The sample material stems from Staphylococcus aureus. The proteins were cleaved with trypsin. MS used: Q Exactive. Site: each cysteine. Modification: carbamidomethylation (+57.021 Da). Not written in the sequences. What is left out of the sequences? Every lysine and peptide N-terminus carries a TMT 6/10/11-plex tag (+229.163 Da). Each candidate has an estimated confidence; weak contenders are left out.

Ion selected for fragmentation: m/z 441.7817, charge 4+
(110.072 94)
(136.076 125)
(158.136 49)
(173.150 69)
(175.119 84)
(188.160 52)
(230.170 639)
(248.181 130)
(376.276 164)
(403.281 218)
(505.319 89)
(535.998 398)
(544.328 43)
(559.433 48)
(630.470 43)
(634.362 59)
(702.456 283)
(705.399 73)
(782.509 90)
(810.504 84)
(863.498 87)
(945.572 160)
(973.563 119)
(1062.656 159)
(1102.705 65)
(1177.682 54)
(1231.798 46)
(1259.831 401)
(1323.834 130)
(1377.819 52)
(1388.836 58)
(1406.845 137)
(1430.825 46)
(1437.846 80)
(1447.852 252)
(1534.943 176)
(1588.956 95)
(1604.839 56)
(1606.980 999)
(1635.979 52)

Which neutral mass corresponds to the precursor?
Result 1763.098 Da; calc: (m/z − 1.00728) × 4.

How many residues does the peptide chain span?
7 residues long.

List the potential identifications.
KDKAEEK
Estimated probability: 99%

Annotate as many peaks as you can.
230.170 [cleaved tag] | 376.276 [y1] | 505.319 [y2] | 559.433 [a1] | 634.362 [y3] | 702.456 [b2] | 705.399 [y4] | 1062.656 [y5] | 1177.682 [y6] | 1388.836 [b6]

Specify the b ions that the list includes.
b2 and b6.

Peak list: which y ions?
y1, y2, y3, y4, y5 and y6.